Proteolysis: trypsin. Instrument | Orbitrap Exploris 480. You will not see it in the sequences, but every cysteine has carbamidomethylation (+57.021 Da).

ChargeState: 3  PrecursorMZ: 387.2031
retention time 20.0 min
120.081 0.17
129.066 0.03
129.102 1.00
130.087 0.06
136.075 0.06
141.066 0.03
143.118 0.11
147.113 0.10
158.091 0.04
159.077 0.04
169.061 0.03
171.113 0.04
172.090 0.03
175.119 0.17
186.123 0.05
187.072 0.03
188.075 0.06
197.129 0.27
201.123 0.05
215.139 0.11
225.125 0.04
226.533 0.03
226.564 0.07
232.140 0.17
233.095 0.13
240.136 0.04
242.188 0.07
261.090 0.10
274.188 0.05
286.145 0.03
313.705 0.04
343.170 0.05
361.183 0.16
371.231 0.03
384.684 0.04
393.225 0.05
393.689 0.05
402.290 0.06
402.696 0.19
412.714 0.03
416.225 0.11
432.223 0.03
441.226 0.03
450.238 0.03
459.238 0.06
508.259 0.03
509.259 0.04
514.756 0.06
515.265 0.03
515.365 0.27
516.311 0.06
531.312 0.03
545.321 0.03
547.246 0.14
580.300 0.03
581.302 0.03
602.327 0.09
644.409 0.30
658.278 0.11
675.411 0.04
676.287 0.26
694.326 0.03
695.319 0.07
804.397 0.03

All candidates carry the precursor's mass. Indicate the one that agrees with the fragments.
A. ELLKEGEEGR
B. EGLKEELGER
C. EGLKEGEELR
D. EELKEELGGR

Answer: A
b and y ions with a match: 7 for A, 3 for B, 2 for C and 2 for D.

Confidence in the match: very strong, 99%
Peak assignments: y1-NH3 at 158.09, y3-H2O++ at 172.09, y1 at 175.12, a2 at 215.14, b2-H2O at 225.13, y2 at 232.14, y3-H2O at 343.17, y3 at 361.18, int(LKE) at 371.23, y7-H2O++ at 393.69, y7++ at 402.70, y8++ at 459.24, y5 at 547.25, parent++ at 580.30, y6-H2O at 658.28, y6 at 676.29